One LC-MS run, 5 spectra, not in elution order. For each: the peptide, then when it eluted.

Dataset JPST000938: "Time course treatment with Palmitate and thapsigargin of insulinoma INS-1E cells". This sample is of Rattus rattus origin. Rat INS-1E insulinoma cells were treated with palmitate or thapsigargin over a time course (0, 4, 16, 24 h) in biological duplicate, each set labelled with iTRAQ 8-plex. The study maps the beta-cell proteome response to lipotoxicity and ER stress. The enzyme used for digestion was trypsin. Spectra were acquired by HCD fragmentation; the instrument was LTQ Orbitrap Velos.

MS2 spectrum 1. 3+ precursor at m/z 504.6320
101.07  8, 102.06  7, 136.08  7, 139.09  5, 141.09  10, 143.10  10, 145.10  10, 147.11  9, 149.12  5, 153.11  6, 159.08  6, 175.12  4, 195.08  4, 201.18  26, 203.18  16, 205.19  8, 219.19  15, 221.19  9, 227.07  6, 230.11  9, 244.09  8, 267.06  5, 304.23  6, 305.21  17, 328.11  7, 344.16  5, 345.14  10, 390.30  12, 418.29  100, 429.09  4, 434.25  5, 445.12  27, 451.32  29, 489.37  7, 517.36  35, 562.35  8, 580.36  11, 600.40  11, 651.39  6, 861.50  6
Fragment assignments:
- imm Q, 101.07
- imm E, 102.06
- TQ internal, 230.11
- QD internal, 244.09
- intact tag, 305.21
- TQD internal, 345.14
- a1, 390.30
- b1, 418.29
- y1, 451.32
- a2, 489.37
- b2, 517.36
- y2-H2O, 562.35
- y2, 580.36
- b3-H2O, 600.40
- y3, 651.39
- b5, 861.50
Top hit: [iTRAQ8plex]-LVTQDAEK[iTRAQ8plex] [99%]
Elution time: 31.0 minutes

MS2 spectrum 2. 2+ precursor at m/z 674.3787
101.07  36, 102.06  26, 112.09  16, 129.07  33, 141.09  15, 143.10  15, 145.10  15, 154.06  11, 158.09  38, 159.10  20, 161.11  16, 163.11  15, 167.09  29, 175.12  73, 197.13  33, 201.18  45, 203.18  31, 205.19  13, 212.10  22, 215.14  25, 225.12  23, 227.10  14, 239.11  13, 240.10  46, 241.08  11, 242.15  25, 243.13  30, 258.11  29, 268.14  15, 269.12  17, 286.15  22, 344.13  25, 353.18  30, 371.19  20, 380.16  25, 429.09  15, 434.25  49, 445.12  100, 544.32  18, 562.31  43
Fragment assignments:
- imm Q, 101.07
- imm E, 102.06
- imm R-NH3, 112.09
- y1-NH3, 158.09
- y1, 175.12
- y2-NH3, 286.15
- QLE-H2O internal, 353.18
- QLE internal, 371.19
- b1, 434.25
- y4, 544.32
- b2, 562.31
Top hit: [iTRAQ8plex]-EQLELQQR [99%]
Elution time: 28.8 minutes

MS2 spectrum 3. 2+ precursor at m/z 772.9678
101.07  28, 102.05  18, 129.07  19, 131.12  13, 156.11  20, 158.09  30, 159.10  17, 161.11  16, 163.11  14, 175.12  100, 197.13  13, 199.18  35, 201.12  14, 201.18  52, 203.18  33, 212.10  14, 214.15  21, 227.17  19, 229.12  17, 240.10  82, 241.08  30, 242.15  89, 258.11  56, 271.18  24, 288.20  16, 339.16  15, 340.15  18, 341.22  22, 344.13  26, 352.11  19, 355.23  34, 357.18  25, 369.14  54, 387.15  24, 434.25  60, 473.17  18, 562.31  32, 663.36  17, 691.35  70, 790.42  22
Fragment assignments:
- imm Q, 101.07
- imm E, 102.05
- y1-NH3, 158.09
- y1, 175.12
- y2-NH3, 271.18
- y2, 288.20
- QEV-H2O internal, 339.16
- VLQ internal, 341.22
- LQL internal, 355.23
- QEV internal, 357.18
- b1, 434.25
- b2, 562.31
- a3, 663.36
- b3, 691.35
- b4, 790.42
Top hit: [iTRAQ8plex]-EQEVLQLLIR [99%]
Elution time: 61.2 minutes

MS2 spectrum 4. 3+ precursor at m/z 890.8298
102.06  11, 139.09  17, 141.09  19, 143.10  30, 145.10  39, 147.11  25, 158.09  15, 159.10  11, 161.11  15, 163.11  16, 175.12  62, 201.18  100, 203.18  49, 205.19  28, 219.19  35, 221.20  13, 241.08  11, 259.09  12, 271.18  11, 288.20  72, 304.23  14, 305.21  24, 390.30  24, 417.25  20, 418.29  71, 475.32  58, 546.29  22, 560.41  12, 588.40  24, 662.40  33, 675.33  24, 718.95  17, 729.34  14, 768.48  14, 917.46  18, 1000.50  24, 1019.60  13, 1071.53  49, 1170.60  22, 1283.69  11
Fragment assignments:
- imm E, 102.06
- y1-NH3, 158.09
- y1, 175.12
- EE-H2O internal, 241.08
- EE internal, 259.09
- y2-NH3, 271.18
- y2, 288.20
- intact tag, 305.21
- a1, 390.30
- y3, 417.25
- b1, 418.29
- b2, 475.32
- y4, 546.29
- a3, 560.41
- b3, 588.40
- b7 2+, 662.40
- y5, 675.33
- b8 2+, 718.95
- b9 2+, 768.48
- y7, 917.46
- y8-CH4SO, 1000.50
- y9-CH4SO, 1071.53
- y10-CH4SO, 1170.60
- y11-CH4SO, 1283.69
Top hit: [iTRAQ8plex]-IGISK[iTRAQ8plex]SELVAM[Oxidation]LEEEELR [99%]
Elution time: 56.8 minutes

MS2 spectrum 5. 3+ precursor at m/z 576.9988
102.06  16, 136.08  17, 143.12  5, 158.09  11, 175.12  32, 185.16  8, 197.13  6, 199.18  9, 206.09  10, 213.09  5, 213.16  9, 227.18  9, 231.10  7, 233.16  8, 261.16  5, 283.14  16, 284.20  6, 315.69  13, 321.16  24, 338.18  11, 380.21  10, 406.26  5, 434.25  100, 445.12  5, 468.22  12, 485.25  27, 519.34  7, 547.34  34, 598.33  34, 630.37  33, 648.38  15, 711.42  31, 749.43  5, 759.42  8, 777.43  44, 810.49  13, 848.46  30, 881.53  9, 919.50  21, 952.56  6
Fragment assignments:
- imm E, 102.06
- imm Y, 136.08
- y1-NH3, 158.09
- y1, 175.12
- VL-CO internal, 185.16
- LL-CO internal, 199.18
- TE-H2O internal, 213.09
- VL internal, 213.16
- LL internal, 227.18
- TE internal, 231.10
- LF-CO internal, 233.16
- LF internal, 261.16
- AVL internal, 284.20
- y2-NH3, 321.16
- y2, 338.18
- a1, 406.26
- b1, 434.25
- y3-NH3, 468.22
- y3, 485.25
- a2, 519.34
- b2, 547.34
- y4, 598.33
- b3-H2O, 630.37
- b3, 648.38
- y5, 711.42
- a4, 749.43
- b4-H2O, 759.42
- b4, 777.43
- y6, 810.49
- b5, 848.46
- y7, 881.53
- b6, 919.50
- y8, 952.56
Top hit: [iTRAQ8plex]-EITEAAVLLFYR [99%]
Elution time: 64.4 minutes